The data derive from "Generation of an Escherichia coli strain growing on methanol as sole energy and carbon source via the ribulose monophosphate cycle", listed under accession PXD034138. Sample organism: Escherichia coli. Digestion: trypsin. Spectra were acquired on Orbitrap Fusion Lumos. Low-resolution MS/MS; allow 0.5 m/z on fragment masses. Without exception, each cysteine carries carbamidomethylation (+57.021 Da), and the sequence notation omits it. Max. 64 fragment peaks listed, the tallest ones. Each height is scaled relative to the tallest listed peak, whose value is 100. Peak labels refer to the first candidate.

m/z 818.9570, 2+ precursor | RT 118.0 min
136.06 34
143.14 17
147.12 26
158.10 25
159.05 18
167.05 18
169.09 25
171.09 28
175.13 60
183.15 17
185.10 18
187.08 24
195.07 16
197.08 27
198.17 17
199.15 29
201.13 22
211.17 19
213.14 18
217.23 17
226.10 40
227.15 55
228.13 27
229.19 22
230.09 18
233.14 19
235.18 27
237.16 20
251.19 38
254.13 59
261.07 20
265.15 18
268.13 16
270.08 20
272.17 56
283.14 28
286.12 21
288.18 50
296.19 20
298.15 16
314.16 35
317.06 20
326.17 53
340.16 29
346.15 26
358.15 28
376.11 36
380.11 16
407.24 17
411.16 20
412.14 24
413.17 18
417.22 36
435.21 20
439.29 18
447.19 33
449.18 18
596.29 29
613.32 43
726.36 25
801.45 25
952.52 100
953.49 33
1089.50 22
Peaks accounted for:
175.13 y(1)
288.18 y(2)
417.22 y(3)
613.32 y(5)
726.36 y(6)
952.52 y(8)
1089.50 y(9)
171.09 b(2)
272.17 b(3)
435.21 b(4)
158.10 y(1)-NH3
270.08 y(2)-H2O
596.29 y(5)-NH3
254.13 b(3)-H2O
143.14 a(2)
407.24 a(4)
136.06 imm Y
953.49 y(8) M+1
ID: GLTYLHPEIPVEIR
P(correct): 0.99
Mods: none; Error: +0.6 ppm; Bond coverage: 10 of 13; Protein match: Glycogen debranching enzyme (glgX, Q8X6X8); Residues: 160-173; Organism: Escherichia coli; Observed mass: 1635.899 Da